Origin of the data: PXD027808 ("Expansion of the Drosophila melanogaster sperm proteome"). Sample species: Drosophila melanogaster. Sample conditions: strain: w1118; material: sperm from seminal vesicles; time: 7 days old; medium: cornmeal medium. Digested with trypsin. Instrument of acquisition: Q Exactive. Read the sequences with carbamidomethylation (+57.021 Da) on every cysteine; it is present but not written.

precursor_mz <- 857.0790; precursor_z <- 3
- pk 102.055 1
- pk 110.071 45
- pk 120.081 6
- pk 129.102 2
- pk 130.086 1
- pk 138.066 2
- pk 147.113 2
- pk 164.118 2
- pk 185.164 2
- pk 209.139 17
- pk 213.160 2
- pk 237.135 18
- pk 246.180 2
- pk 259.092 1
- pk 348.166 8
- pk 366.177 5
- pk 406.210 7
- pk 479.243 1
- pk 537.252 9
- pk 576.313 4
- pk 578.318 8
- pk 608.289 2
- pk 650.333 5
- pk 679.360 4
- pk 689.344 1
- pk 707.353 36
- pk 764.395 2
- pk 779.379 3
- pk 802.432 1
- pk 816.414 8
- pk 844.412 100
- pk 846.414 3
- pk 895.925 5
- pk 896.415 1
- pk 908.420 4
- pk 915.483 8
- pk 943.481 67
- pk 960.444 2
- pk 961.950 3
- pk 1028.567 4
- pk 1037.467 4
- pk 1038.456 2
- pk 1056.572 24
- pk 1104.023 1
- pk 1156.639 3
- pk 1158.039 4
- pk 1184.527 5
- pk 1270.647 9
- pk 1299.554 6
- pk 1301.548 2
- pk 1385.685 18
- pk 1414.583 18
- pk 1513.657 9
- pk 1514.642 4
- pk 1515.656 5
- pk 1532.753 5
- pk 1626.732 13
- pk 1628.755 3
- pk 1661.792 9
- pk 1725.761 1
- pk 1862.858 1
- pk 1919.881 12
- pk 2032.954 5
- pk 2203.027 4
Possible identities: {"HVEPLMHVIVDDFEEEIMCVK": "99%"}
Modifications: only the fixed ones | Calculated monoisotopic mass: 2568.2063 Da | Matched intensity: 93% | Bonds covered: 18 of 20 | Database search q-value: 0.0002 | Protein: Male fertility factor kl5 (kl-5, Q5LJN5) | Position in protein: 543-563 | Measured neutral mass: 2568.215 Da | Order not fixed by the main ion series: H1-V2, P4-L5
Assignments:
- pk 102.055 1 = Imm-E
- pk 110.071 45 = Imm-H
- pk 120.081 6 = Imm-F
- pk 129.102 2 = y1-H2O+
- pk 130.086 1 = y1-NH3+
- pk 138.066 2 = unassigned
- pk 147.113 2 = y1+
- pk 164.118 2 = unassigned
- pk 185.164 2 = VI-CO internal
- pk 209.139 17 = a2+
- pk 213.160 2 = VI internal
- pk 237.135 18 = b2+
- pk 246.180 2 = y2+
- pk 259.092 1 = EE internal
- pk 348.166 8 = b3-H2O+
- pk 366.177 5 = b3+
- pk 406.210 7 = y3+
- pk 479.243 1 = PLMH internal
- pk 537.252 9 = y4+
- pk 576.313 4 = b5+
- pk 578.318 8 = b10++
- pk 608.289 2 = unassigned
- pk 650.333 5 = y5+
- pk 679.360 4 = a6+
- pk 689.344 1 = b6-H2O+
- pk 707.353 36 = b6+
- pk 764.395 2 = unassigned
- pk 779.379 3 = y6+
- pk 802.432 1 = unassigned
- pk 816.414 8 = a7+
- pk 844.412 100 = b7+
- pk 846.414 3 = unassigned
- pk 895.925 5 = b15++
- pk 896.415 1 = unassigned
- pk 908.420 4 = y7+
- pk 915.483 8 = a8+
- pk 943.481 67 = b8+
- pk 960.444 2 = b16++
- pk 961.950 3 = unassigned
- pk 1028.567 4 = a9+
- pk 1037.467 4 = y8+
- pk 1038.456 2 = unassigned
- pk 1056.572 24 = b9+
- pk 1104.023 1 = unassigned
- pk 1156.639 3 = unassigned
- pk 1158.039 4 = y19-H2O++
- pk 1184.527 5 = y9+
- pk 1270.647 9 = b11+
- pk 1299.554 6 = y10+
- pk 1301.548 2 = unassigned
- pk 1385.685 18 = b12+
- pk 1414.583 18 = y11+
- pk 1513.657 9 = y12+
- pk 1514.642 4 = unassigned
- pk 1515.656 5 = unassigned
- pk 1532.753 5 = b13+
- pk 1626.732 13 = y13+
- pk 1628.755 3 = unassigned
- pk 1661.792 9 = b14+
- pk 1725.761 1 = unassigned
- pk 1862.858 1 = y15+
- pk 1919.881 12 = b16+
- pk 2032.954 5 = b17+
- pk 2203.027 4 = unassigned